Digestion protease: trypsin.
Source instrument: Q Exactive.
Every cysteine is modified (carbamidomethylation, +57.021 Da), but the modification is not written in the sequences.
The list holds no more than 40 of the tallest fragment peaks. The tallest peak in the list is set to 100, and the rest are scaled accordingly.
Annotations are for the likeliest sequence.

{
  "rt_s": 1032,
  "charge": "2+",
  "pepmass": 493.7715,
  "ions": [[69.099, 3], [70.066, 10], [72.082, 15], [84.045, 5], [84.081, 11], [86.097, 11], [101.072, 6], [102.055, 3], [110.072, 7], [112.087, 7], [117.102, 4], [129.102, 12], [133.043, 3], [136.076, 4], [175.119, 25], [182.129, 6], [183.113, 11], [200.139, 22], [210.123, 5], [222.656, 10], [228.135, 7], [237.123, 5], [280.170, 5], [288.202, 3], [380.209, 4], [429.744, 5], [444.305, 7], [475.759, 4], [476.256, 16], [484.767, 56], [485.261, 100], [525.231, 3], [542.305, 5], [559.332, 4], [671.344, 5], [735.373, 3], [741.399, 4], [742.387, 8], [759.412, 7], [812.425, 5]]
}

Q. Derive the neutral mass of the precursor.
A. In daltons, 985.528, from (m/z − 1.00728) × 2.

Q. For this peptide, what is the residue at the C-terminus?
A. That is arginine (R).

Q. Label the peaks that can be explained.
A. y1+ +R at 175.119; y3+ +LR at 444.305; y4+ +D at 559.332; y4++ at 280.170; y6+ +AE at 759.412; y6++ at 380.209; y7++ +V at 429.744; b2+ +QV at 228.135; b7+ at 812.425; y4-NH3+ at 542.305; y5-NH3+ at 671.344; y6-H2O+ at 741.399; y6-NH3+ at 742.387; b2-H2O+ at 210.123; b5-H2O+ at 525.231; a1+ at 101.072; a2+ at 200.139; precursor-H2O++ at 484.767; precursor-NH3++ at 485.261; imm. V at 72.082; imm. E-H2O at 84.045; imm. L/I at 86.097; imm. E at 102.055; imm. R-NH3 at 112.087

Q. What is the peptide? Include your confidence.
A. QVAEDLRR [0.95]

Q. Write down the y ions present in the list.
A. y1, y3, y4, y6 and y7.

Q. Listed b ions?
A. b2 and b7.

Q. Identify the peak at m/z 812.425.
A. At m/z 812.425: b7+, corresponding to the first 7 residues (QVAEDLR), charge 1+.

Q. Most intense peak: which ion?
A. The peak at m/z 485.261 is the ion precursor-NH3++, which here means the whole peptide after loss of ammonia.